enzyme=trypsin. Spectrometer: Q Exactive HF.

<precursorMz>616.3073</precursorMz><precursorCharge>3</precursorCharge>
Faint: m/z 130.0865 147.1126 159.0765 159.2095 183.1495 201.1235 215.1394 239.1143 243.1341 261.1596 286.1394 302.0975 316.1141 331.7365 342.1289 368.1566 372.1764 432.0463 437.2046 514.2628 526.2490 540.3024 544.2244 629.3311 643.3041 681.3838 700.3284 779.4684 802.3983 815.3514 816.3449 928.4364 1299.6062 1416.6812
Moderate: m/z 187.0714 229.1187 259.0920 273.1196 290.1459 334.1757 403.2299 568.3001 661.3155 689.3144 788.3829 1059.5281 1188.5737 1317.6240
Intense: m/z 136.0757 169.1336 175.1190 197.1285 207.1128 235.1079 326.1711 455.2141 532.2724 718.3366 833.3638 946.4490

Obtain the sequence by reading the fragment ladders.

The precursor sits at m/z 616.3073 with charge 3+, so the neutral mass is 1845.900 Da.

y series (read from the C-terminus; start 19.018, water plus a proton):
y1 175.1190: +156.1012 = R
y2 290.1459: +115.0269 = D
y3 403.2299: +113.0840 = L/I
y4 532.2724: +129.0425 = E
y5 661.3155: +129.0431 = E
y6 718.3366: +57.0211 = G
y7 833.3638: +115.0272 = maybe D
y8 946.4490: +113.0852 = L/I
y9 1059.5281: +113.0791 = L/I
y10 1188.5737: +129.0456 = E
y11 1317.6240: +129.0503 = E
y12 1416.6812: +99.0572 = V
The last y ion falls 430.23 short of MH+, which corresponds to an unread stretch

b series, N-terminal end first, starting from the mass of a proton (1.007):
b2 235.1079: +234.1006 = a gap that may be A + Y, or F + S, or H + P (this step gives no order)
b3 334.1757: +99.0678 = V
b 788.3829: +454.2072 = an unread stretch

From b 334.1757, y 1416.6812 and the neutral mass: 97.06 = P

From these steps alone: (234.1006 Da)VPVEELL(115.0272 Da)GEELDR. Any L could be I.

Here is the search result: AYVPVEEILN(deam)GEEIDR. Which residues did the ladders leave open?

AY weighs 234.100, for the gap of 234.1006.
N(deam) weighs 115.027, for the gap of 115.0272.
Peptide mass: 1845.900 Da (calculated).

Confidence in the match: 99%
What each peak is: 175.1190 -> y1, 290.1459 -> y2, 403.2299 -> y3, 532.2724 -> y4, 661.3155 -> y5, 718.3366 -> y6, 833.3638 -> y7, 946.4490 -> y8, 1059.5281 -> y9, 1188.5737 -> y10, 1317.6240 -> y11, 1416.6812 -> y12, 235.1079 -> b2, 334.1757 -> b3, 788.3829 -> b7, 273.1196 -> y2-NH3, 514.2628 -> y4-H2O, 643.3041 -> y5-H2O, 700.3284 -> y6-H2O, 815.3514 -> y7-H2O, 816.3449 -> y7-NH3, 928.4364 -> y8-H2O, 1299.6062 -> y11-H2O, 207.1128 -> a2, 159.0765 -> int(GE-CO), 169.1336 -> int(VP-CO), 187.0714 -> int(GE), 197.1285 -> int(VP), 201.1235 -> int(VE-CO), 215.1394 -> int(EI-CO), 229.1187 -> int(VE), 243.1341 -> int(EI), 259.0920 -> int(EE), 286.1394 -> int(LN(deam)G), 302.0975 -> int(N(deam)GE), 316.1141 -> int(GEE), 326.1711 -> int(PVE), 372.1764 -> int(EEI), 455.2141 -> int(PVEE), 568.3001 -> int(PVEEI), 681.3838 -> int(PVEEIL), 136.0757 -> immonium Y